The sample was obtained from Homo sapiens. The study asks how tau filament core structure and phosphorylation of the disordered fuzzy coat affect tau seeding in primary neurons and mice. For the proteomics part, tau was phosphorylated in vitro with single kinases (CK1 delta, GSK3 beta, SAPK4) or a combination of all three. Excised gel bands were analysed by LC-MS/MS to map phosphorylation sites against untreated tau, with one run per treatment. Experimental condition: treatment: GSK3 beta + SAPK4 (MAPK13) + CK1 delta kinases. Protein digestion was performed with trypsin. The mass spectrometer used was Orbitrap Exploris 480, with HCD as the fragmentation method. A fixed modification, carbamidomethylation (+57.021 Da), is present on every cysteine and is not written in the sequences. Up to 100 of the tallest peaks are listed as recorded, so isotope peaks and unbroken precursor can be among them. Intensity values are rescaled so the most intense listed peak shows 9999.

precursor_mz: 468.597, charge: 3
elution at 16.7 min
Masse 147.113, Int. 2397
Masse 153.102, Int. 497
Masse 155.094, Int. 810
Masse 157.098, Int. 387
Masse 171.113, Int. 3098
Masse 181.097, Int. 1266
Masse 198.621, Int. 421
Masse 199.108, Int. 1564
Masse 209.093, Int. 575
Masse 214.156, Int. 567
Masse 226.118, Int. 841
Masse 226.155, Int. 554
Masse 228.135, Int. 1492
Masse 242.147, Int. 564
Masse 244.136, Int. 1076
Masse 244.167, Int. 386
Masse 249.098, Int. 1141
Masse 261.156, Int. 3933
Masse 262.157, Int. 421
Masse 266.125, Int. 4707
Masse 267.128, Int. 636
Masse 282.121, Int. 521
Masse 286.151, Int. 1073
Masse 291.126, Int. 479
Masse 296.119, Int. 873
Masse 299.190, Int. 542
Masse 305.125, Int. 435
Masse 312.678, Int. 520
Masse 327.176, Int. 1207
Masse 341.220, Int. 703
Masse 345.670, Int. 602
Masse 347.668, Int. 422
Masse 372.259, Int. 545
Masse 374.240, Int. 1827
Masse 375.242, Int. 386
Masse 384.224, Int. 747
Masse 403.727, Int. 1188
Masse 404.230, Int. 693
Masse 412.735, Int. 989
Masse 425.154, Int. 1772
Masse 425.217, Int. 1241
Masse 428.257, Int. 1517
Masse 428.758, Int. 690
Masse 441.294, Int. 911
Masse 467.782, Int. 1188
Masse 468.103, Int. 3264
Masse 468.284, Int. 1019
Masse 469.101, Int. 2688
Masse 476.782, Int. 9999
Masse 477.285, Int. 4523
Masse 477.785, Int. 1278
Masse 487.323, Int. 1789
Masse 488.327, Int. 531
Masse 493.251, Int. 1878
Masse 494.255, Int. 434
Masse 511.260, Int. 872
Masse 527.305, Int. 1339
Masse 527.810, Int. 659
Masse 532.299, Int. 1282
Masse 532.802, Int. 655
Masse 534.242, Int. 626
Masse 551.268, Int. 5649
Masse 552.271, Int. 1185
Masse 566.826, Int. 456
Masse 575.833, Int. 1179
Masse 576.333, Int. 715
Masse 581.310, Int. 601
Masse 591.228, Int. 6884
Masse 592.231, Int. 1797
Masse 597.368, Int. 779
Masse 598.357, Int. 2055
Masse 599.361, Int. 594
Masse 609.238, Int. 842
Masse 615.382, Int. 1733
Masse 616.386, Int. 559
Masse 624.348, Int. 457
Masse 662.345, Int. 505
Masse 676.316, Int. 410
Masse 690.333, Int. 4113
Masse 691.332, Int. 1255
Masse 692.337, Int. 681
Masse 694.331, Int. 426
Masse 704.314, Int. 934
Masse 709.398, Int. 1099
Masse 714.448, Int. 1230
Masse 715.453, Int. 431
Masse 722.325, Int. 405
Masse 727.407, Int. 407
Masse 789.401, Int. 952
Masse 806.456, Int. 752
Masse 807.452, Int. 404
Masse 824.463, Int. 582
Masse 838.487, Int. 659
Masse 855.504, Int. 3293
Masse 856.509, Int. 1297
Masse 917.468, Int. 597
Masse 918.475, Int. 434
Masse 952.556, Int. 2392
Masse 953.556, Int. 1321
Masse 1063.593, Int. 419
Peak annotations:
266.125: b2
690.333: b7
261.156: y2
147.113: y1
598.357: y5-17
374.240: y3
487.323: y4
615.382: y5
691.332: b7 M+1
425.217: internal PGGGK(fo)
714.448: y6
249.098: b2-17
789.401: b8
384.224: internal K(fo)VQ
341.220: internal VQI
692.337: b7 M+2
267.128: b2 M+1
534.242: b6
345.670: b7^2
917.468: b9
599.361: y5-17 M+1
616.386: y5 M+1
488.327: y4 M+1
918.475: b9 M+1
715.453: y6 M+1
262.157: y2 M+1
244.167: y4^2
375.242: y3 M+1
Top hit: HQPGGGK(fo)VQIINK
Probability: 90%
Molecular formula: C61H102N20O18 | Calculated mass: 1402.7681 Da | Explained intensity: 28% | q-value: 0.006 | Protein's organism: Homo sapiens | Precursor neutral mass: 1402.769 Da